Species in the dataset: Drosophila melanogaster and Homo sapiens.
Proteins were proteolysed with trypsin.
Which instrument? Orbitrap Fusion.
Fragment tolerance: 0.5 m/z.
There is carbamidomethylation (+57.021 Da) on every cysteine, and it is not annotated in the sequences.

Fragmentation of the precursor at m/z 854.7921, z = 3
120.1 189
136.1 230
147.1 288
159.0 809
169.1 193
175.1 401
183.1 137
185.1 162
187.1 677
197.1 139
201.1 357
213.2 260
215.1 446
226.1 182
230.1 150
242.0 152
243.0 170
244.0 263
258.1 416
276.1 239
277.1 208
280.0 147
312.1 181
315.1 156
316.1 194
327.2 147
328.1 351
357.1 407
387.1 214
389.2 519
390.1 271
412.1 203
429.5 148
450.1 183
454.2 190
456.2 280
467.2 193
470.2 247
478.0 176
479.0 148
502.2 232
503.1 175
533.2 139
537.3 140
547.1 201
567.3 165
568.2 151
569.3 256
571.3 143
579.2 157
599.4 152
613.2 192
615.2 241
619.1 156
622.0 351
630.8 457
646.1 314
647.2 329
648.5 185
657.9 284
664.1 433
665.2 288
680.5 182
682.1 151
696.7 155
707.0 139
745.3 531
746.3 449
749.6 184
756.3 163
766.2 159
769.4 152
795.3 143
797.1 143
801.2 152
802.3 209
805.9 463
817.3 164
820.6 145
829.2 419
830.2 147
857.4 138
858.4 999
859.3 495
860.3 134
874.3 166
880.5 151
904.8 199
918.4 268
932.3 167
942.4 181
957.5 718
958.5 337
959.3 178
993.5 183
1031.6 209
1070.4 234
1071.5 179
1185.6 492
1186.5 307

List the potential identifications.
#1 SVAENYPLTTTTVDLVINEIIEK (99%)

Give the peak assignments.
858.4 = y7, 159.0 = a2, 957.5 = y8, 187.1 = b2, 745.3 = y6, 389.2 = y3, 859.3 = y7 13C, 1185.6 = y10, 630.8 = b12-H2O^2+, 664.1 = b6, 258.1 = b3, 958.5 = y8 13C, 1186.5 = y10 13C, 147.1 = y1, 276.1 = y2, 1070.4 = y9, 502.2 = y4, 136.1 = imm. Y, 387.1 = b4, 1031.6 = y18^2+, 613.2 = y5-H2O, 1071.5 = y9 13C, 874.3 = b8, 230.1 = a3

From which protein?
Protein mini spindles (msps, Q9VEZ3, Drosophila melanogaster), residues 662 to 684; number of other genes with the same peptide: 1.